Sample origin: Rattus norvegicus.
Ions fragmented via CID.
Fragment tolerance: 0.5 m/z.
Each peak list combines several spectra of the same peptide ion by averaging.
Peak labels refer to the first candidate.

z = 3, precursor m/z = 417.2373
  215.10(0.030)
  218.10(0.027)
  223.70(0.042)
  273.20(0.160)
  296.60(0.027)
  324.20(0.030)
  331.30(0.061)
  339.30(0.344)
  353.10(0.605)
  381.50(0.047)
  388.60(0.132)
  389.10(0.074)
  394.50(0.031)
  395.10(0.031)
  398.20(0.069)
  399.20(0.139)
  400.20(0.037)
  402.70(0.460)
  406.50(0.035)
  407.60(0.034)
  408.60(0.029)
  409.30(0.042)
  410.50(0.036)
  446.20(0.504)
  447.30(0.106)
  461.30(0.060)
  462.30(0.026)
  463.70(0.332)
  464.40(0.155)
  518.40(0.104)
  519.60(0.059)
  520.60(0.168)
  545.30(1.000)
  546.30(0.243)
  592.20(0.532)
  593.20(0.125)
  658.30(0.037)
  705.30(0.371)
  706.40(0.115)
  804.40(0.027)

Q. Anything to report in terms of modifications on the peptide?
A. Yes. Modification(s): cyclisation to pyroglutamate on E1.

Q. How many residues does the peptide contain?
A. A total of 11 residues.

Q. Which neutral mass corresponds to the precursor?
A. Result 1248.690 Da; calc: (m/z − 1.00728) × 3.

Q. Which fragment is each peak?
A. y2 +AK (218.10), y3 +L (331.30), y4 +D (446.20), y4 2+ (223.70), y5 +V (545.30), y5 2+ (273.20), y6 +L (658.30), y7 2+ +M (395.10), y8 2+ +H (463.70), y9 2+ +L (520.60), b3 +E[Glu->pyro-Glu]VL (324.20), b4 +H (461.30), b5 +M (592.20), b5 2+ (296.60), b6 +L (705.30), b6 2+ (353.10), b7 +V (804.40), b7 2+ (402.70), y4 iso1 (447.30), y5 iso1 (546.30), b5 iso1 (593.20), b6 iso1 (706.40)

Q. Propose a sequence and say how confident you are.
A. E[Glu->pyro-Glu]VLHMLVDLAK - 99%

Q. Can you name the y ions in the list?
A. y2, y3, y4, y5, y6, y7, y8 and y9.

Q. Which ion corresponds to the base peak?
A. You are looking at y5 at m/z 545.30, which corresponds to the last 5 residues (VDLAK), charge 1+.

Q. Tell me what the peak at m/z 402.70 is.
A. That peak, m/z 402.70, is b7 2+: the first 7 residues (EVLHMLV), charge 2+.

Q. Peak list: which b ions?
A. b3, b4, b5, b6 and b7.